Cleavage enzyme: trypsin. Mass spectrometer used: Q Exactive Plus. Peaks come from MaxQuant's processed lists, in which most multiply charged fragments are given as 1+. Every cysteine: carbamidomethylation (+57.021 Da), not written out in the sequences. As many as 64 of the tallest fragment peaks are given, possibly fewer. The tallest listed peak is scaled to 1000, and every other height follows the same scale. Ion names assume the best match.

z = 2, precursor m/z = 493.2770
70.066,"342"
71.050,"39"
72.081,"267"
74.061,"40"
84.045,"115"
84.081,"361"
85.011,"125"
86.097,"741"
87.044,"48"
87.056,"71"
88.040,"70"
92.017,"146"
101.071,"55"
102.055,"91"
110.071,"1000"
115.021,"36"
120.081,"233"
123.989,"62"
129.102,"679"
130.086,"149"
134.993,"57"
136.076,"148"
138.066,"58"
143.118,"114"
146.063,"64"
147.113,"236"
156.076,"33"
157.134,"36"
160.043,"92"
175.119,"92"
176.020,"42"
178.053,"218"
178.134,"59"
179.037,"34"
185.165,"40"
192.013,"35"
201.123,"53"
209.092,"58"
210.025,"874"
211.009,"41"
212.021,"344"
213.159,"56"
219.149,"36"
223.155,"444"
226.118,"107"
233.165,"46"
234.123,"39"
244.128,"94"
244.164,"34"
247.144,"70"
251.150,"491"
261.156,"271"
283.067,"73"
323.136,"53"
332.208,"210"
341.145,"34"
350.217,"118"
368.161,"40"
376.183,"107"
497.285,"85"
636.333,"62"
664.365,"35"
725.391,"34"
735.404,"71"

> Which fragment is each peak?
imm V (72.081), imm K-NH3 (84.081), imm L/I (86.097), imm N (87.056), imm D (88.040), imm H (110.071), imm F (120.081), y1-H2O (129.102), y1-NH3 (130.086), y1 (147.113), int(LV-CO) (185.165), int(LV) (213.159), int(VF-CO) (219.149), a2 (223.155), y2-NH3 (244.128), int(VF) (247.144), b2 (251.150), y2 (261.156), b3-H2O (332.208), b3 (350.217), y3 (376.183), b4 (497.285), y5 (636.333), b6 (725.391), y6 (735.404)

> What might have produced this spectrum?
1) HLVFIDNK	high

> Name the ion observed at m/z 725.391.
The m/z 725.391 peak is b6, meaning the first 6 residues (HLVFID), charge 1+.

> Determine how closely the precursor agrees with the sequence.
From the calculated m/z, 493.2769, an error of +0.2 ppm follows.